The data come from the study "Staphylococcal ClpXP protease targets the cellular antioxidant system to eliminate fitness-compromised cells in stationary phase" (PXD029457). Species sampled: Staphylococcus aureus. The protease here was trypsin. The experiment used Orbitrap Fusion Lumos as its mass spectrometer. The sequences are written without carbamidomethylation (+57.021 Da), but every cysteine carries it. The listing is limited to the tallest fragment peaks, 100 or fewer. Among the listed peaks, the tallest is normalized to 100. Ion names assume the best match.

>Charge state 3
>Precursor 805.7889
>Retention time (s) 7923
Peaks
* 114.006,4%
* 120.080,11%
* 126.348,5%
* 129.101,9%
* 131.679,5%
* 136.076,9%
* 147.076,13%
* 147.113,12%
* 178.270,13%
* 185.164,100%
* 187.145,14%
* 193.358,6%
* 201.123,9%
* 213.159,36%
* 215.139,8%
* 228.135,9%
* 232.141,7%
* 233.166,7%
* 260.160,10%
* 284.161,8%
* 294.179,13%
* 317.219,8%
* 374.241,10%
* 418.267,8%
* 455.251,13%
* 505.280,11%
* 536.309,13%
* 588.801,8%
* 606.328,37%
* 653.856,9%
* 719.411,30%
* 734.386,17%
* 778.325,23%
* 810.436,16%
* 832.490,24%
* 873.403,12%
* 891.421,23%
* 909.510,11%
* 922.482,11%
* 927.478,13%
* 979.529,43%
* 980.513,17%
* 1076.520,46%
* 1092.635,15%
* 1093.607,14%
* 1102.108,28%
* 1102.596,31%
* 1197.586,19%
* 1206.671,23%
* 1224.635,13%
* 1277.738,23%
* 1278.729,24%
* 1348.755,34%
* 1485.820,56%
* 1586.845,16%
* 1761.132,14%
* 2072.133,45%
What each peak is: 147.113 is y(1), 317.219 is y(3), 374.241 is y(4), 505.280 is y(5), 606.328 is y(6), 719.411 is y(7), 832.490 is y(8), 1092.635 is y(10), 1206.671 is y(11), 1277.738 is y(12), 1348.755 is y(13), 1485.820 is y(14), 1586.845 is y(15), 2072.133 is y(20), 1102.108 is y(21)^2+, 213.159 is b(2), 129.101 is y(1)-18, 1093.607 is y(21)-17^2+, 653.856 is b(13)-17^2+, 185.164 is a(2), 187.145 is internal-TL-28, 215.139 is internal-TL, 228.135 is internal-NL, 120.080 is immonium F
Putative peptide: IVMGTTLLTHAANLFLITMGGLK
Reliability: 99%
Calculated monoisotopic mass: 2414.3429 Da; Error: +0.8 ppm; Cleavages seen: 15 of 22; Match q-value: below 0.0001; Order not fixed by the main ion series: I1-V2, G4-L8, L14-F15, G21-L22